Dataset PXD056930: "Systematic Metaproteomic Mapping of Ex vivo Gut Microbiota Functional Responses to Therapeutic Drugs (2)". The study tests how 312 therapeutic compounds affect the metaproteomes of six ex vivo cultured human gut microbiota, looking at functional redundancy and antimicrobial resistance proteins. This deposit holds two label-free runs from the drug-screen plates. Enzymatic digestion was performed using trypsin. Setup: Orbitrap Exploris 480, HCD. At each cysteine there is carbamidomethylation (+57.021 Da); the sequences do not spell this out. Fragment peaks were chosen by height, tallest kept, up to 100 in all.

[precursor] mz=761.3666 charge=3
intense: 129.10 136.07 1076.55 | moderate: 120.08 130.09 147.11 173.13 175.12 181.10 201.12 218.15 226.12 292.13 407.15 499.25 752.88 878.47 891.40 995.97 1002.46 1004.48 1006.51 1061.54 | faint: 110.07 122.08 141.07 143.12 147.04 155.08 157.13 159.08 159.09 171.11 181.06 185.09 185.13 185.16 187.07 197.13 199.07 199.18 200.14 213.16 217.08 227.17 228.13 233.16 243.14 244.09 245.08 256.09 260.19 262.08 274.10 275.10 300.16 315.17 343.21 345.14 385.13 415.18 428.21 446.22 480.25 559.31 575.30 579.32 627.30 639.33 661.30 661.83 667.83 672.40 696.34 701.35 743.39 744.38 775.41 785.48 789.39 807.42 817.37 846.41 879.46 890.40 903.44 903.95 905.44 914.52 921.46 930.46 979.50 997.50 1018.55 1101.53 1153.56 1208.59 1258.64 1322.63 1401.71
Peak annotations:
* 147.11 = y1
* 260.19 = y2
* 575.30 = y5
* 775.41 = y7
* 979.50 = y9
* 1076.55 = y10
* 846.41 = y15^2
* 995.97 = y18^2
* 292.13 = b2
* 407.15 = b3
* 129.10 = y1-H2O
* 130.09 = y1-NH3
* 275.10 = b2-NH3
* 300.16 = internal DAL
* 428.21 = internal QDAL
* 120.08 = imm. F
* 136.07 = imm. Y
Call: YQDALDEENKPGFTVGEEIK [good, 90%]
Modified residues: none; Chemical formula: C100H152N24O37; Calculated mass: 2281.0750 Da; Mass error: +1.3 ppm; Explained intensity: 35%; Backbone bonds with an ion: 9 of 19; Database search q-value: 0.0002; Observed mass: 2281.078 Da; Stretches of unproven order: Y1-Q2, A4-L5, D6-K10, G12-F13, T14-V15, G16-E18